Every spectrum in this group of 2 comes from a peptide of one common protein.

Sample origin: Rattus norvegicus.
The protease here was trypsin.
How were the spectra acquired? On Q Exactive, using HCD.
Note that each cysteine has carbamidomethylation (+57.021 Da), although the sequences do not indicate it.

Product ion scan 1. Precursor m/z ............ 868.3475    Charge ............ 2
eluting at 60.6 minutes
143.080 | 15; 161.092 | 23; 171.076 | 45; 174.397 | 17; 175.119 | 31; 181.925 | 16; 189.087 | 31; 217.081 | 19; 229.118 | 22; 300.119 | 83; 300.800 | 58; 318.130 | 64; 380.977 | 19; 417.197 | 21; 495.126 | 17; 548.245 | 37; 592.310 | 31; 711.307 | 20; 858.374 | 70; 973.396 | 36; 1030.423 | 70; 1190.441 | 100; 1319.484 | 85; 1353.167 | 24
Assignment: TSEVECGDFYNSGDR [0.99]
Fragment assignments: a2 = 161.09, b2-18 = 171.08, y1 = 175.12, b2 = 189.09, internal SE = 217.08, internal EV = 229.12, b3-18 = 300.12, b3 = 318.13, b4 = 417.20, y5 = 548.25, y6 = 711.31, y7 = 858.37, y8 = 973.40, y9 = 1030.42, y10 = 1190.44, y11 = 1319.48

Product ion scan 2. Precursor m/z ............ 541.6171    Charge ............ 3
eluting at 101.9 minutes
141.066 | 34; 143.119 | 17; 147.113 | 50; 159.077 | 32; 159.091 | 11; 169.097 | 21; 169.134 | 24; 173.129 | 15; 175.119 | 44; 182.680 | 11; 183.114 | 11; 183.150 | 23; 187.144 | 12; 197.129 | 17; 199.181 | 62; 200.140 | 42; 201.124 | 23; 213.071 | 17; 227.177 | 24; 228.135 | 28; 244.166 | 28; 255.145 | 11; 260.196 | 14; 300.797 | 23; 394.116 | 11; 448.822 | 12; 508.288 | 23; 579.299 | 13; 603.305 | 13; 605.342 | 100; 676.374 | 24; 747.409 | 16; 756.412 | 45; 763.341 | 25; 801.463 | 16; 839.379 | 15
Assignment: YPITQCLAAPAVYR [0.99]
Fragment assignments: y1 = 175.12, y4 = 508.29, b5 = 603.31, y5 = 605.34, y6 = 676.37, y7 = 747.41, b6 = 763.34

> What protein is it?
medium-chain acyl-CoA ligase (Acsm1, A0A0G2K125).

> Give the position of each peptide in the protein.
YPITQCLAAPAVYR (389-402), TSEVECGDFYNSGDR (519-533).

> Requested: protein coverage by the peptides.
They account for 29 of the protein's 652 residues (4%).